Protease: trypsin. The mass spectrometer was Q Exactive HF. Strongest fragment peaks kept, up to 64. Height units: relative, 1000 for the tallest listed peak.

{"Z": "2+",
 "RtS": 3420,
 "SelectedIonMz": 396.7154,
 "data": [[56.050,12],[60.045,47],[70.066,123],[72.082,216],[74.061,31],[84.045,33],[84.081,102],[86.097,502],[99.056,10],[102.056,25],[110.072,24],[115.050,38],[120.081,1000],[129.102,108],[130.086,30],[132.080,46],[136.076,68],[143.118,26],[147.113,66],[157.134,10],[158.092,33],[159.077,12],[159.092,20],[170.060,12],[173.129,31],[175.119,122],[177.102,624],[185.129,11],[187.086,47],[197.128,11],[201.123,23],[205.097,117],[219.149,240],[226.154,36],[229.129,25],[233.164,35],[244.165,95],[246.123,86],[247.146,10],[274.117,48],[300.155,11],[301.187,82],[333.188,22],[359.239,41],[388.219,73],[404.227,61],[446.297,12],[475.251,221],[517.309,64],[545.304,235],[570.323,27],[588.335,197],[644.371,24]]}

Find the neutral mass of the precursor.
791.416 Da, where the mass equals 2 times (m/z − 1.00728).

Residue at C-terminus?
Residue: lysine (K).

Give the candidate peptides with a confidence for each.
- GFLSSGPK (prob. 0.99)

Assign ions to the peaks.
120.08 (Imm-F), 177.10 (a(2)), 86.10 (Imm-L/I), 475.25 (y(5)), 588.34 (y(6)), 70.07 (Imm-P), 205.10 (b(2)), 129.10 (y(1)-H2O), 84.08 (Imm-K-NH3), 244.17 (y(2)), 301.19 (y(3)), 388.22 (y(4)), 147.11 (y(1)), 60.05 (Imm-S), 187.09 (b(2)-H2O), 226.15 (y(2)-H2O), 173.13 (int(LS-CO)), 130.09 (y(1)-NH3), 570.32 (y(6)-H2O), 201.12 (int(LS))

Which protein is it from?
NADP-dependent oxidoreductase domain-containing protein (LOC100807798, I1KWT3), residues 211 to 218.

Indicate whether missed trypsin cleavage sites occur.
No missed cleavages.

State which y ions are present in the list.
y1, y2, y3, y4, y5 and y6.

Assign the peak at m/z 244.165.
m/z 244.165 represents y(2), namely the last 2 residues (PK), charge 1+.